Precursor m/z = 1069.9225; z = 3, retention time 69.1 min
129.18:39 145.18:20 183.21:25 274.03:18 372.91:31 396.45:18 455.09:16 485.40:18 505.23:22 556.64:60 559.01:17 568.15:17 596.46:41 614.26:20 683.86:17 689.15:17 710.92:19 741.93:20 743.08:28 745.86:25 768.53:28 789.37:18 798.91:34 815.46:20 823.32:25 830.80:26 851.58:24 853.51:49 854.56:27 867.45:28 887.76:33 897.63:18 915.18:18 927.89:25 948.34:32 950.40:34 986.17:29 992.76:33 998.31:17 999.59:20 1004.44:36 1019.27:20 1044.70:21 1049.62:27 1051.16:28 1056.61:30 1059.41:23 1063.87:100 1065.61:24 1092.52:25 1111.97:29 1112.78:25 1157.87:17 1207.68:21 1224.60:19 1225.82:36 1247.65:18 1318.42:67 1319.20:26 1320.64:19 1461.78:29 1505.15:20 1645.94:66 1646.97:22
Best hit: no confident match

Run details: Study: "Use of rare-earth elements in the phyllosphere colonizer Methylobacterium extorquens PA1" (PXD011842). Sample species: Methylorubrum extorquens PA1. Digestion enzyme: trypsin. Spectra were recorded on Orbitrap Fusion using HCD fragmentation. Expect fragment mass errors of up to 0.5 m/z.